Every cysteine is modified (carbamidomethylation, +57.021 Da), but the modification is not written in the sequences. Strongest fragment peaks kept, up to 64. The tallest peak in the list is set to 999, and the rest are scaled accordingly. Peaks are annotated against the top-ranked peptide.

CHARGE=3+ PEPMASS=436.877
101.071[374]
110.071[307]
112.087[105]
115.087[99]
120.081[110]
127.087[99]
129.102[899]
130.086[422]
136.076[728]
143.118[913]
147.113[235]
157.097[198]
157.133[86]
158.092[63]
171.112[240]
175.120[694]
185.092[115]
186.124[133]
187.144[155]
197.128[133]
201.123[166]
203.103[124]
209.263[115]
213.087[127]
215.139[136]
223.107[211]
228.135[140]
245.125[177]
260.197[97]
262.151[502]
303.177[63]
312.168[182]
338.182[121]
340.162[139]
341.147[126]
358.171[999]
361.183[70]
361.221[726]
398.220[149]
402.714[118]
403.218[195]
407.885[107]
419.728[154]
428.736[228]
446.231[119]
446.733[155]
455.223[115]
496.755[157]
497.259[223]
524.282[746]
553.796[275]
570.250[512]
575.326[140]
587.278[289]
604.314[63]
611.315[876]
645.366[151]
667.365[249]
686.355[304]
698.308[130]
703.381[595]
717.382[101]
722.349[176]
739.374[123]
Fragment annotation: 101.071: immonium Q, 112.087: immonium R-NH3, 136.076: immonium Y, 158.092: y1-NH3, 175.120: y1, 185.092: int DP-CO, 186.124: b2, 213.087: int DP, 245.125: y2-NH3, 262.151: y2, 340.162: b4-H2O, 341.147: b4-NH3, 358.171: b4, 361.183: y6-H2O²⁺, 361.221: y3, 455.223: b5, 524.282: y4, 570.250: b6, 611.315: y5, 698.308: b7, 722.349: y6-NH3, 739.374: y6
Possible sequences:
1. KGGDPDQSYVSR | 0.99
Monoisotopic mass: 1307.6106 Da | Matched intensity: 46% | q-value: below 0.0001 | Neutral mass: 1307.609 Da | Order taken from the database: K1-G2, G3-D4

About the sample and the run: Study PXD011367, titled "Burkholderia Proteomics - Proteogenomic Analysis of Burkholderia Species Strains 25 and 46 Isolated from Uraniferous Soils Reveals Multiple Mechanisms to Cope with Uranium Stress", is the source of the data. The origin of the sample is Burkholderia sp. H5.7(2011). Recorded for this sample: strain: SRS-46; genome: SAMN08567954; material: cells; treatment: uranyl nitrate; dose: 1000 µM uranium; time: 1 day; medium: 4 M medium with 0.04% yeast extract. The peptides result from digestion with trypsin. Acquisition was done on Q Exactive.